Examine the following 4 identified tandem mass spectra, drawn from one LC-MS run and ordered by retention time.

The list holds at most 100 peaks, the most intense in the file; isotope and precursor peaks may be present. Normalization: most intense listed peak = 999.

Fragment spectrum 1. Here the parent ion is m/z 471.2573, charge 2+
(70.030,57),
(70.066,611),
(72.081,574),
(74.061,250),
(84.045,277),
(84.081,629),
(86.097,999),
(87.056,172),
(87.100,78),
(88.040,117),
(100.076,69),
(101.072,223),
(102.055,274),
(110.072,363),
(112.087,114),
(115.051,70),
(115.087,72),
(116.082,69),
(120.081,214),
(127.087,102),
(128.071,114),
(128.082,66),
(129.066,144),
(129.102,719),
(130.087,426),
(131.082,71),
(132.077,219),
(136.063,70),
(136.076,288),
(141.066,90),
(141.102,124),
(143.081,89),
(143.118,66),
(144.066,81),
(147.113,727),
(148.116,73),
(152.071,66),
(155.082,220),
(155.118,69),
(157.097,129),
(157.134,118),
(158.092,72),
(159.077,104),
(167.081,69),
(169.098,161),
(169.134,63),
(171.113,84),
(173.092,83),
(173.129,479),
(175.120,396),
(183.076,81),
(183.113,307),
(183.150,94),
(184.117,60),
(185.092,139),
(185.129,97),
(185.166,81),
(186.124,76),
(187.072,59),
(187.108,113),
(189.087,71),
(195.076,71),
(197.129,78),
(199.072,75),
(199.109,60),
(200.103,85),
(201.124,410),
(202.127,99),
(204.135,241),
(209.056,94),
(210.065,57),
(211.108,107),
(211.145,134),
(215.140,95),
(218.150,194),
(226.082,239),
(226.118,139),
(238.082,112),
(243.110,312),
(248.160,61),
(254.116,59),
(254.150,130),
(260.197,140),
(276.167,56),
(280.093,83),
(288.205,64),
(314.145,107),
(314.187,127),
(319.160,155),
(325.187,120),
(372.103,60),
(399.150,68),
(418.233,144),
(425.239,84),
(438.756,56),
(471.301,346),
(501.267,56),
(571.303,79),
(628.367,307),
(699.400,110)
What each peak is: y1 147.11, y2 204.14, y3 319.16, y4 418.23, y6 628.37, y7 699.40, b2 243.11, b3 314.15, y1-H2O 129.10, y1-NH3 130.09, y2-H2O 186.12, y2-NH3 187.11, b2-NH3 226.08, a1 87.06, internal PIVD 425.24, imm. P 70.07, imm. V 72.08, imm. Q-NH3 84.05, imm. K-NH3 84.08, imm. L/I 86.10, imm. D 88.04, imm. Q 101.07, imm. L/I M+1 87.10, y1 M+1 148.12
Interpretation: NQAPIVDGK
Confidence in the match: 99%
Molecular formula: C40H68N12O14; Cleavages seen: 6 of 8

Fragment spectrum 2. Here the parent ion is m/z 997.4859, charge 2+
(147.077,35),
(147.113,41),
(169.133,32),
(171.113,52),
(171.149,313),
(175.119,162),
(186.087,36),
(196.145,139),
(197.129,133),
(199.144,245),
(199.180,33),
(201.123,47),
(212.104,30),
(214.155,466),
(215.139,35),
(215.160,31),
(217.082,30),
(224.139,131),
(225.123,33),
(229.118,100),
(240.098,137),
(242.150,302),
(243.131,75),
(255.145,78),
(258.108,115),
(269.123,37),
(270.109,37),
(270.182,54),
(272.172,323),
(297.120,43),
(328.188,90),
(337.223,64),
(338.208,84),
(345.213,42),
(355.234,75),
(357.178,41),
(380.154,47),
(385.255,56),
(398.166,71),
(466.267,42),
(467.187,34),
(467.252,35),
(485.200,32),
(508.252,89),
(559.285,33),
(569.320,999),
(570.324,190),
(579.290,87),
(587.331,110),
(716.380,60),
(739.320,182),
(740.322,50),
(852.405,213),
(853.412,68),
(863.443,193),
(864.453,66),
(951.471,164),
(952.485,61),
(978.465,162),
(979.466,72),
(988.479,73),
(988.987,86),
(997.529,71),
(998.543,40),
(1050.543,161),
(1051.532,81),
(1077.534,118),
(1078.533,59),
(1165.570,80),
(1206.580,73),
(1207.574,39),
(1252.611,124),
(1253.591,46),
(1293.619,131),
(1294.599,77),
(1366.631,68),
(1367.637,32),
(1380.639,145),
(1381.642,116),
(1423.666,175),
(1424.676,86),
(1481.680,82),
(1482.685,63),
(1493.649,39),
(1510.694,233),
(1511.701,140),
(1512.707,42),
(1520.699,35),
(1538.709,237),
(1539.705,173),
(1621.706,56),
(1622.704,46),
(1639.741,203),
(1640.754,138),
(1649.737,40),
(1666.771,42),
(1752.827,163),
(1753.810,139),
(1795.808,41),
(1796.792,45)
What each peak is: y1 175.12, y4 508.25, y5 579.29, y6 739.32, y7 852.41, y8 951.47, y9 1050.54, y10 1165.57, y11 1252.61, y13 1423.67, y14 1510.69, y15 1639.74, y16 1752.83, b2 242.15, b3 355.23, b2-H2O 224.14, b2-NH3 225.12, b3-H2O 337.22, b3-NH3 338.21, b4-H2O 466.27, b4-NH3 467.25, a2 214.16, parent-H2O++ 988.48, a2 M+1 215.16, y6 M+1 740.32, y7 M+1 853.41, parent-H2O++ M+1 988.99, y13 M+1 1424.68, y14 M+1 1511.70, y14 M+2 1512.71, y15 M+1 1640.75
Interpretation: QIIESGNSDVVLC[Carbamidomethyl]AGFER
Confidence in the match: 99%
Molecular formula: C84H136N24O30S; Cleavages seen: 13 of 17

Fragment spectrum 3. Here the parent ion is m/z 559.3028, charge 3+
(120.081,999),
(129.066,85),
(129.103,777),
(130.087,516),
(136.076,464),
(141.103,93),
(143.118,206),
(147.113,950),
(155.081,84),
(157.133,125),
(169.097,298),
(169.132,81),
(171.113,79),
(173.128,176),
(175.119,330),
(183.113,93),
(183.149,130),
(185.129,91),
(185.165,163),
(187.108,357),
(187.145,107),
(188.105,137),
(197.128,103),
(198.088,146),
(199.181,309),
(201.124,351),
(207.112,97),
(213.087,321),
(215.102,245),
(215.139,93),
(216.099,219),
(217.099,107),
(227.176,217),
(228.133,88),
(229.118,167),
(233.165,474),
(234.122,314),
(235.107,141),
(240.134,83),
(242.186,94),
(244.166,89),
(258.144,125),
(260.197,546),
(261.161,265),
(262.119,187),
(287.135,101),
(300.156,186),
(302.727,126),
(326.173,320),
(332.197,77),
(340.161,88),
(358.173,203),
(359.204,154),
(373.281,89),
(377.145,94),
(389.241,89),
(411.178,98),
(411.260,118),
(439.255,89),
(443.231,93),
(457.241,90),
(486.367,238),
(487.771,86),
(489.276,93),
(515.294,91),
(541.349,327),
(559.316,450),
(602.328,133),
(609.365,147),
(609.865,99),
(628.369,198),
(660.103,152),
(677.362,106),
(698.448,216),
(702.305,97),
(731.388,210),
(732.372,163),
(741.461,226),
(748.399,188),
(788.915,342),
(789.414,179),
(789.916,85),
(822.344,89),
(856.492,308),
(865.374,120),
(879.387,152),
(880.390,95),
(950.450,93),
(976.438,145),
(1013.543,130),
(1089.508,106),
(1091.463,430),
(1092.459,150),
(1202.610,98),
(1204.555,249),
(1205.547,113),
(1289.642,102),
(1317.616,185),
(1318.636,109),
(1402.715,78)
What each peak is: y1 147.11, y2 260.20, y3 373.28, y3++ 187.15, y4 486.37, y6 698.45, y10++ 609.37, y13++ 788.92, b2 215.10, b6 702.31, b7 865.37, y1-H2O 129.10, y1-NH3 130.09, y2-H2O 242.19, a2 187.11, internal IPD 326.17, internal IPDL 439.26, imm. Y 136.08, y10++ M+1 609.87, y13++ M+1 789.41, y13++ M+2 789.92
Interpretation: VDEDSRYIPDLLLK
Confidence in the match: 99%
Molecular formula: C75H122N18O25; Cleavages seen: 10 of 13

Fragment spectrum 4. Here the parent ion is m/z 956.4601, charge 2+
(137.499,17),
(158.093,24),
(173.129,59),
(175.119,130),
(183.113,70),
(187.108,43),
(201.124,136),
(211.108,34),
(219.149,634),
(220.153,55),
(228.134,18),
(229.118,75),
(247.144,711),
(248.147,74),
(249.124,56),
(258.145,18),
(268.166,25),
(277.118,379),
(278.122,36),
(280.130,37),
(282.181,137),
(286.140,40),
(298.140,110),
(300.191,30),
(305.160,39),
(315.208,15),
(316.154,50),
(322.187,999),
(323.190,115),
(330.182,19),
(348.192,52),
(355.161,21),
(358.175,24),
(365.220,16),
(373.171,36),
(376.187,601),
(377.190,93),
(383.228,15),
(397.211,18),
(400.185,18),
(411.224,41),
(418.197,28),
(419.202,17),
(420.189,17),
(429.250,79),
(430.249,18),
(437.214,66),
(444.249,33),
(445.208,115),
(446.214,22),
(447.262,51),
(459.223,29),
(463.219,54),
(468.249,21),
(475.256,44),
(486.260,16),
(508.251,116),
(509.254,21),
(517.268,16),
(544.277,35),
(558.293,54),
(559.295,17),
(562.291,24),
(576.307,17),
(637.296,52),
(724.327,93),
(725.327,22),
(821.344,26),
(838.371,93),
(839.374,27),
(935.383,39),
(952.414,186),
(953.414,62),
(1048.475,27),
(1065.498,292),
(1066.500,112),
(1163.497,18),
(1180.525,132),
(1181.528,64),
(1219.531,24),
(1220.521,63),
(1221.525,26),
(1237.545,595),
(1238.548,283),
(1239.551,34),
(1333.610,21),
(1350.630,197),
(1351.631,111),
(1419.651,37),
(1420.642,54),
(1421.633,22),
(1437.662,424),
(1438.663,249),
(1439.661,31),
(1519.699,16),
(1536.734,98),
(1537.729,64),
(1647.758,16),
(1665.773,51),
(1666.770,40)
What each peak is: y1 175.12, y2 322.19, y3 437.21, y4 508.25, y5 637.30, y6 724.33, y7 838.37, y8 952.41, y9 1065.50, y10 1180.53, y11 1237.55, y12 1350.63, y13 1437.66, y14 1536.73, y15 1665.77, b2 247.14, b3 376.19, b4 475.26, b5 562.29, y1-NH3 158.09, y2-NH3 305.16, y3-H2O 419.20, y3-NH3 420.19, y7-NH3 821.34, y8-NH3 935.38, y9-NH3 1048.48, y10-NH3 1163.50, y11-H2O 1219.53, y11-NH3 1220.52, y12-NH3 1333.61, y13-H2O 1419.65, y13-NH3 1420.64, y14-NH3 1519.70, y15-H2O 1647.76, b3-H2O 358.18, b5-H2O 544.28, a2 219.15, a3 348.19, a4 447.26, internal SL-CO 173.13, internal SL-H2O 183.11, internal VS 187.11, internal SL 201.12, internal EV-H2O 211.11, internal LN 228.13, internal EV 229.12, internal FE-CO 249.12, internal SLG 258.15, internal FE 277.12, internal VSL-H2O 282.18, internal LGD 286.14, internal VSL 300.19, internal SLGD 373.17, internal GDLN 400.19, internal FEVS 463.22, a2 M+1 220.15, b2 M+1 248.15, internal FE M+1 278.12, y2 M+1 323.19, b3 M+1 377.19, y4 M+1 509.25, y6 M+1 725.33, y7 M+1 839.37, y8 M+1 953.41, y9 M+1 1066.50, y10 M+1 1181.53, y11-NH3 M+1 1221.53, y11 M+1 1238.55, y11 M+2 1239.55, y12 M+1 1351.63, y13 M+1 1438.66, y13 M+2 1439.66, y14 M+1 1537.73, y15 M+1 1666.77
Interpretation: VFEVSLGDLNNSEADFR
Confidence in the match: 99%
Molecular formula: C83H126N22O30; Cleavages seen: 15 of 16

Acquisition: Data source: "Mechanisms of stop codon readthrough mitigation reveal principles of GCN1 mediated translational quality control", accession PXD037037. The study's record names Caenorhabditis elegans and Homo sapiens. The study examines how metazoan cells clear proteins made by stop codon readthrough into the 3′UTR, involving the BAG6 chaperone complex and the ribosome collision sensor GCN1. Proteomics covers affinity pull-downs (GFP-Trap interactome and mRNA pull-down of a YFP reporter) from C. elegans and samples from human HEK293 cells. The protease used was trypsin. Fragmentation: HCD; instrument: Q Exactive HF.